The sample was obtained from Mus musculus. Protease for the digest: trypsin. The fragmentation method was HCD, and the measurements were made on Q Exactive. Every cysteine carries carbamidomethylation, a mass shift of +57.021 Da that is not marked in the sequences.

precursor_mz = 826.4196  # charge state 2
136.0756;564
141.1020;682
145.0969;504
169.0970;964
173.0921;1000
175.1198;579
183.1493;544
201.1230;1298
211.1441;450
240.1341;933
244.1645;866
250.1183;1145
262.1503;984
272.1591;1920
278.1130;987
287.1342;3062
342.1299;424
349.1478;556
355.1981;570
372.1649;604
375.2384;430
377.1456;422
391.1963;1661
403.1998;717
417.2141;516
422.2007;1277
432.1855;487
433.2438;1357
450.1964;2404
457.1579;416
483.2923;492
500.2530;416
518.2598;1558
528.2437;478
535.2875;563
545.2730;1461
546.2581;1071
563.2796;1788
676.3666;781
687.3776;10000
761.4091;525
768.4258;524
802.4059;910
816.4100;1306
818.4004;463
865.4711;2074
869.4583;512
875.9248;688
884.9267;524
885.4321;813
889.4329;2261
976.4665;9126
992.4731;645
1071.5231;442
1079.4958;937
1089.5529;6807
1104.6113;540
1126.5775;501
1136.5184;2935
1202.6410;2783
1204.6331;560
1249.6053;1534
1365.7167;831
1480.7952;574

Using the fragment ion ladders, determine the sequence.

The neutral mass calculated from the precursor m/z 826.4196 and charge 2+ is 1650.825 Da.

y series from the C-terminal end, starting value H2O + H+ (19.018):
y1 175.1198: +156.1020 = R
y2 262.1503: +87.0305 = S
y3 375.2384: +113.0881 = L/I
y? 687.3776: +312.1392 = residues not identified by this step
y? 802.4059: +115.0283 = D
y? 889.4329: +87.0270 = S
y? 976.4665: +87.0336 = S
y? 1089.5529: +113.0864 = L/I
y? 1202.6410: +113.0881 = L/I
y? 1365.7167: +163.0757 = Y
Between the last y ion and the whole peptide (MH+): 286.12 = residues not identified by this step

b ladder, read from the N-terminal end, beginning with a proton (1.007):
b2 173.0921: +172.0848 = a gap consistent with A + T
b3 287.1342: +114.0421 = N
b4 450.1964: +163.0622 = Y
b5 563.2796: +113.0832 = L/I
b6 676.3666: +113.0870 = L/I

Putting the steps together: <172.0848>NYLLSSD<312.1392>LSR. This is not a full sequence. I and L are not distinguished.

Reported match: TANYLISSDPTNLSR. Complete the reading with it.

TA weighs 172.085, for the gap of 172.0848.
PTN weighs 312.143, for the gap of 312.1392.
The peptide's calculated mass is 1650.821 Da.

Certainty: 99%
Labelled peaks: {"136.0756": "imm. Y", "145.0969": "a2", "173.0921": "b2", "175.1198": "y1", "201.1230": "internal-IS", "250.1183": "internal-NY-CO", "262.1503": "y2", "278.1130": "internal-NY", "287.1342": "b3", "349.1478": "internal-ANY", "375.2384": "y3", "391.1963": "internal-NYL", "422.2007": "a4", "432.1855": "b4-H2O", "450.1964": "b4", "535.2875": "a5", "545.2730": "y10++", "546.2581": "b5-NH3", "563.2796": "b5", "676.3666": "b6", "687.3776": "y6", "802.4059": "y7", "889.4329": "y8", "976.4665": "y9", "1071.5231": "y10-H2O", "1089.5529": "y10", "1202.6410": "y11", "1365.7167": "y12"}